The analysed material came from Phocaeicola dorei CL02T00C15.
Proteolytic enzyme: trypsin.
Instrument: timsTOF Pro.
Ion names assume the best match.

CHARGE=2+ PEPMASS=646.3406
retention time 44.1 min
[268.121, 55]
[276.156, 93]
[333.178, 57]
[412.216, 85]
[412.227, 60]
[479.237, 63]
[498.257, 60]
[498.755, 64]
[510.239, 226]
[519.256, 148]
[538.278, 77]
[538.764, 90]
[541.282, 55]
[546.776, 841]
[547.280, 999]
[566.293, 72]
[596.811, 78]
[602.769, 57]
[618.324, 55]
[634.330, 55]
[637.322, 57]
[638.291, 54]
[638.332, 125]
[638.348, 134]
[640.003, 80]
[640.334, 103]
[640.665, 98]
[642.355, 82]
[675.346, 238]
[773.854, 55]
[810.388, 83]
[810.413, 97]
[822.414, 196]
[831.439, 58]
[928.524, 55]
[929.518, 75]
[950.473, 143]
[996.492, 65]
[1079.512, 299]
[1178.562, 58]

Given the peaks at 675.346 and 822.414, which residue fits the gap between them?
Observed 147.068, residue mass 147.068, matched to phenylalanine (F).

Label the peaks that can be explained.
- 276.156: y2 +EK
- 333.178: y3 +G
- 519.256: y4 +W
- 618.324: y5 +V
- 675.346: y6 +G
- 822.414: y7 +F
- 950.473: y8 +Q
- 1079.512: y9 +E

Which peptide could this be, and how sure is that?
LVEQFGVWGEK, 99%